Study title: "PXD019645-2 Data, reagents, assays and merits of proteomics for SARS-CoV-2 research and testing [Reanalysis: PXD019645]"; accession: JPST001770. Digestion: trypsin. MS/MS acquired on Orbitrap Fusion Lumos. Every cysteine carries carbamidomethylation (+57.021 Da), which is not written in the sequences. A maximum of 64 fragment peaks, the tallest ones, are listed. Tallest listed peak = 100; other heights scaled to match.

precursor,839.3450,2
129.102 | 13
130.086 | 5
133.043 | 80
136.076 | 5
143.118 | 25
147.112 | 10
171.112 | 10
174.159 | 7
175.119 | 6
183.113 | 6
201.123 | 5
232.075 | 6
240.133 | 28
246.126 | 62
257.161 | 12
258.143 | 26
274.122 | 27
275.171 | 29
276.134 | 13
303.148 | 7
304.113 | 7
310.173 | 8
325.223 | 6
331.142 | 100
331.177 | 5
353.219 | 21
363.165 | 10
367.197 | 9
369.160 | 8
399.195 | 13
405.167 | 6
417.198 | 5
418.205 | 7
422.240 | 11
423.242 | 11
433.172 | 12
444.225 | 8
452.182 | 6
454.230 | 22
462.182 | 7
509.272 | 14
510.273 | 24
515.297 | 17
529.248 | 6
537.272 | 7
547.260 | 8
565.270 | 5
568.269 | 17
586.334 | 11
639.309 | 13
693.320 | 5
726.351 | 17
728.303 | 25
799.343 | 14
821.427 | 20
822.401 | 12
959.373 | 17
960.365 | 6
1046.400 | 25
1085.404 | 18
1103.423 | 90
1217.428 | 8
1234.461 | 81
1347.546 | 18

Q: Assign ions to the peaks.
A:
147.112,y1
310.173,y2
367.197,y3
454.230,y4
568.269,y5
728.303,y6
799.343,y7
959.373,y8
1046.400,y9
1103.423,y10
1234.461,y11
1347.546,y12
171.112,b2
331.142,b3
444.225,b4
129.102,y1-H2O
130.086,y1-NH3
1085.404,y10-H2O
1217.428,y11-NH3
143.118,a2
303.148,a3
232.075,internal CA
246.126,internal IC-CO
274.122,internal IC
462.182,internal CIMG
133.043,imm(C(cam))
136.076,imm(Y)

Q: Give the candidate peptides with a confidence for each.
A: GICIMGSCACNSGYK
Est. probability: 99%
Not ruled out: n/a

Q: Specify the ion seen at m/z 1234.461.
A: Ion y11 is the peak at m/z 1234.461: the last 11 residues (MGSCACNSGYK), charge 1+.

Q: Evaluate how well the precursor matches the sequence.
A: That is an error of -1.5 ppm, since the calculated m/z is 839.3462.